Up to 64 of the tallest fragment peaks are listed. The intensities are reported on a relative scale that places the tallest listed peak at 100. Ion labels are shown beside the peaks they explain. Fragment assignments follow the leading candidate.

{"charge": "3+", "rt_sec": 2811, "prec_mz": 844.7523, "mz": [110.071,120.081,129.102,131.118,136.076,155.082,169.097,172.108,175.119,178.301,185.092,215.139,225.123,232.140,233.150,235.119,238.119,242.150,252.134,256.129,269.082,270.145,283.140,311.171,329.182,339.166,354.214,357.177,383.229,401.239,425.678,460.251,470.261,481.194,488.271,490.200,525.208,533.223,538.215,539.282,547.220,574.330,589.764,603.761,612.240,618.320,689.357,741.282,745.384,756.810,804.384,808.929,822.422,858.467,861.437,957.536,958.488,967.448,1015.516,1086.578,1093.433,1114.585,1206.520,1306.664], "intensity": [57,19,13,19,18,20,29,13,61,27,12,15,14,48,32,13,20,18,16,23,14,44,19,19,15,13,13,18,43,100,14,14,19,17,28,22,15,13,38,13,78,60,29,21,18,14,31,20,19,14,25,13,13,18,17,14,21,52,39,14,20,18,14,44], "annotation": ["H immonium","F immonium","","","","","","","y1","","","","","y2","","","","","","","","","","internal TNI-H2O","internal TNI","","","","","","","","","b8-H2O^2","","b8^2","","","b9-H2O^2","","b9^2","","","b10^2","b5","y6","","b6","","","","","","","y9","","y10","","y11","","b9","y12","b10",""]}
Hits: {"(-17.03)-QFTHDEHTNIVLVGPSGVVTADGR": 0.99}
Modified residues: cyclisation to pyroglutamate on the N-terminus | Elemental formula: C110H170N32O37 | Error: -2.1 ppm | Explained intensity: 36% | Bond coverage: 12 of 23 | Precursor neutral mass: 2531.235 Da | Order taken from the database: Q1-D5, H7-T8, V11-L12, S16-V18, V19-D22

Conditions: The sample was prepared from Scylla paramamosain. The digesting enzyme was trypsin. Instrument = Orbitrap Fusion Lumos; fragmentation = HCD.